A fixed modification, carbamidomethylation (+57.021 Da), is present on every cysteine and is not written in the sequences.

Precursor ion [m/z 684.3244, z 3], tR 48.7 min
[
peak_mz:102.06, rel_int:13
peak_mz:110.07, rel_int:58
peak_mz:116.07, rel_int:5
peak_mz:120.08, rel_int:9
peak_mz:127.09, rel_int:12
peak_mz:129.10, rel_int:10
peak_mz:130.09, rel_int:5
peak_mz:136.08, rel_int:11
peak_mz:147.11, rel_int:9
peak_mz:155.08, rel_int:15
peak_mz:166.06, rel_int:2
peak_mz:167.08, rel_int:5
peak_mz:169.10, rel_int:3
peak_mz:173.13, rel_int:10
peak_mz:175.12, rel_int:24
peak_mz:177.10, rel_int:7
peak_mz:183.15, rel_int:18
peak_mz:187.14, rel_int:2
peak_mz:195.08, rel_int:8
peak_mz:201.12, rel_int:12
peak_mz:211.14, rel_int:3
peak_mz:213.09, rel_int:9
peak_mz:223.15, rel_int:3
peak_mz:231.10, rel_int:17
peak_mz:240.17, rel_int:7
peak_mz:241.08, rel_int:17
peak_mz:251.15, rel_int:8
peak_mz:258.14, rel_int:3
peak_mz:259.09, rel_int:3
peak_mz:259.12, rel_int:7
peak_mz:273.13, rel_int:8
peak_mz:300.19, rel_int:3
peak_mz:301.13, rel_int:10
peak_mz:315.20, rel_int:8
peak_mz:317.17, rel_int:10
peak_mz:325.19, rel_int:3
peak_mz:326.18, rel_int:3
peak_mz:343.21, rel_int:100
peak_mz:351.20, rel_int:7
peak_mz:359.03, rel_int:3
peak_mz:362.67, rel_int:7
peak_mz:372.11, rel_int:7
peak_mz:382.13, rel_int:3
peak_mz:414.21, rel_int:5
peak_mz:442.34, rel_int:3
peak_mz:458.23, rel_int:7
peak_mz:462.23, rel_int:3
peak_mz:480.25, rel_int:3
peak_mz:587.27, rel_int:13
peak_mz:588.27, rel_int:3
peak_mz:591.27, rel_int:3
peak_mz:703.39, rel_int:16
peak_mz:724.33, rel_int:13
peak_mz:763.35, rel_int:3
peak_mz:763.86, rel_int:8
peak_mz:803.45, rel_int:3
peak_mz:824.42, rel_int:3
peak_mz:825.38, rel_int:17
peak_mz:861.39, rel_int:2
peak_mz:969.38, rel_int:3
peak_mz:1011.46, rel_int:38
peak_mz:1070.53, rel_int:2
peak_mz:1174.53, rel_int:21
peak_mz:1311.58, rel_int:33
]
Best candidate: EEGPITLHYWTHEDPAR
Chance of being right: 99%
Alternatives: none close
Modifications: none; Theoretical neutral mass: 2049.9545 Da; Intensity explained: 72%; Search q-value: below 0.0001; Observed mass: 2049.951 Da; Order not fixed by the main ion series: G3-I5, T6-L7, P15-A16
What each peak is: 175.12 -> y1+ +R | 343.21 -> y3+ +PA | 458.23 -> y4+ +D | 587.27 -> y5+ +E | 724.33 -> y6+ +H | 362.67 -> y6++ | 825.38 -> y7+ +T | 1011.46 -> y8+ +W | 1174.53 -> y9+ +Y | 1311.58 -> y10+ +H | 763.35 -> y12++ +TL | 259.09 -> b2+ +EE | 326.18 -> y3-NH3+ | 241.08 -> b2-H2O+ | 102.06 -> a1+ | 231.10 -> a2+ | 127.09 -> internal-GP-CO | 155.08 -> internal-GP | 169.10 -> internal-PA | 183.15 -> internal-PI-CO | 211.14 -> internal-PI | 213.09 -> internal-DP | 223.15 -> internal-LH-CO | 251.15 -> internal-LH | 273.13 -> internal-HY-CO | 301.13 -> internal-HY | 382.13 -> internal-HED | 414.21 -> internal-LHY | 110.07 -> imm. H | 136.08 -> imm. Y

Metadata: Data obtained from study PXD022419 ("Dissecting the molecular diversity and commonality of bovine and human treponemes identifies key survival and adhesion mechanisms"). Experimental condition: material: cell pellet. Proteolysis: trypsin. The instrument in this experiment was Q Exactive.